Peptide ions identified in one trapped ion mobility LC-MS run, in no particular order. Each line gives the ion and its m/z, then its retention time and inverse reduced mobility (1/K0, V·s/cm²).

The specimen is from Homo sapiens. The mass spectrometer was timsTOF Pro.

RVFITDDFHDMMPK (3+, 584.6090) RT 61.3 min; 1/K0 = 0.858
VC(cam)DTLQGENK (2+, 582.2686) RT 20.2 min; 1/K0 = 0.884
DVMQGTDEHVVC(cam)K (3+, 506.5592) RT 31.6 min; 1/K0 = 0.818
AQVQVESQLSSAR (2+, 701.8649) RT 35.6 min; 1/K0 = 1.002
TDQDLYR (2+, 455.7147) RT 21.5 min; 1/K0 = 0.799
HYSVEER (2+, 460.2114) RT 4.9 min; 1/K0 = 0.838
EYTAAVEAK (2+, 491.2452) RT 23.6 min; 1/K0 = 0.833
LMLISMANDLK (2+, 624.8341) RT 74.5 min; 1/K0 = 0.962
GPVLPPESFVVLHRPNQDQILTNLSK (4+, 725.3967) RT 75.6 min; 1/K0 = 0.937
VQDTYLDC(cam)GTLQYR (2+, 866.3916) RT 53.2 min; 1/K0 = 1.063
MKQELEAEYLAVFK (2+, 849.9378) RT 68.1 min; 1/K0 = 1.171
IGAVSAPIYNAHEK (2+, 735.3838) RT 36.4 min; 1/K0 = 1.054
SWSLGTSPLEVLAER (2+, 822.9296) RT 89.1 min; 1/K0 = 1.057
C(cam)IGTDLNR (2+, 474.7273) RT 26.6 min; 1/K0 = 0.820
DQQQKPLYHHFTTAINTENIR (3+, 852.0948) RT 44.3 min; 1/K0 = 1.000
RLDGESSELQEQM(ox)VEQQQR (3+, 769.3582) RT 33.6 min; 1/K0 = 0.903
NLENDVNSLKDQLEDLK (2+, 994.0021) RT 76.9 min; 1/K0 = 1.221
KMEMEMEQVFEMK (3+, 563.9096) RT 64.3 min; 1/K0 = 0.825
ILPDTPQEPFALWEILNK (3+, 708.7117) RT 103.6 min; 1/K0 = 0.952
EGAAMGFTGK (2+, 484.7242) RT 29.7 min; 1/K0 = 0.813
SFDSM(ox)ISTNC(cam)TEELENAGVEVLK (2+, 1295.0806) RT 77.7 min; 1/K0 = 1.328
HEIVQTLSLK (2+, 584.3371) RT 40.8 min; 1/K0 = 0.901
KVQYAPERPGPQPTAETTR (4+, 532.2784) RT 27.1 min; 1/K0 = 0.882
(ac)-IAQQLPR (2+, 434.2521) RT 26.3 min; 1/K0 = 0.781
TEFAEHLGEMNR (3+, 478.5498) RT 38.4 min; 1/K0 = 0.787
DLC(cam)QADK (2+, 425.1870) RT 10.5 min; 1/K0 = 0.763
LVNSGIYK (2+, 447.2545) RT 28.6 min; 1/K0 = 0.792
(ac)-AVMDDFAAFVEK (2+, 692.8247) RT 88.0 min; 1/K0 = 0.971
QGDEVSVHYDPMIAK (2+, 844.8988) RT 46.4 min; 1/K0 = 1.083
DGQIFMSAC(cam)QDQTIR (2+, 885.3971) RT 54.7 min; 1/K0 = 1.099
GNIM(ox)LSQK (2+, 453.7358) RT 19.7 min; 1/K0 = 0.805
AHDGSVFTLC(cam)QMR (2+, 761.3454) RT 47.3 min; 1/K0 = 0.998
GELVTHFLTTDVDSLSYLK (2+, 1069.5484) RT 84.9 min; 1/K0 = 1.256
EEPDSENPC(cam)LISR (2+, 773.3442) RT 38.7 min; 1/K0 = 1.012
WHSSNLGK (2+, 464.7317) RT 9.7 min; 1/K0 = 0.800
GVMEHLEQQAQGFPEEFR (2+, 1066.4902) RT 70.5 min; 1/K0 = 1.200
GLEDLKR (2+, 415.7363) RT 21.9 min; 1/K0 = 0.785
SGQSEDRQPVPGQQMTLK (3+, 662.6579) RT 33.7 min; 1/K0 = 0.845
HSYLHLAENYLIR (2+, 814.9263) RT 55.4 min; 1/K0 = 1.116
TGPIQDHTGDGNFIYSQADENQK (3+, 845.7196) RT 46.1 min; 1/K0 = 0.934
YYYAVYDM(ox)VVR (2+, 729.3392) RT 57.9 min; 1/K0 = 1.018
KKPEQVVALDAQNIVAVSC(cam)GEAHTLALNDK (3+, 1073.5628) RT 69.5 min; 1/K0 = 1.256
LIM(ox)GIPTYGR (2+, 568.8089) RT 57.4 min; 1/K0 = 0.932
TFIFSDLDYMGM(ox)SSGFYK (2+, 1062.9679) RT 92.8 min; 1/K0 = 1.220
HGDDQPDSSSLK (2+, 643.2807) RT 14.9 min; 1/K0 = 0.923
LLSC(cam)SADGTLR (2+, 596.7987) RT 36.9 min; 1/K0 = 0.901
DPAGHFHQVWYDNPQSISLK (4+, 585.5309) RT 59.1 min; 1/K0 = 0.877
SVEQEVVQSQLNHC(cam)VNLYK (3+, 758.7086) RT 57.6 min; 1/K0 = 0.991
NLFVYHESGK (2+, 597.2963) RT 33.3 min; 1/K0 = 0.920
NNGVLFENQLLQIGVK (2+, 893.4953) RT 84.5 min; 1/K0 = 1.122
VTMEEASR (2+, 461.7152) RT 18.3 min; 1/K0 = 0.801
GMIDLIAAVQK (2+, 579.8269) RT 75.1 min; 1/K0 = 0.940
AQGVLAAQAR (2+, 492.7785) RT 23.1 min; 1/K0 = 0.859
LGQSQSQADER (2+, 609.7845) RT 11.7 min; 1/K0 = 0.895
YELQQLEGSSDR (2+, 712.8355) RT 43.5 min; 1/K0 = 0.981
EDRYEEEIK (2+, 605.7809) RT 23.7 min; 1/K0 = 0.929
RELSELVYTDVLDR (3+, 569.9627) RT 66.5 min; 1/K0 = 0.810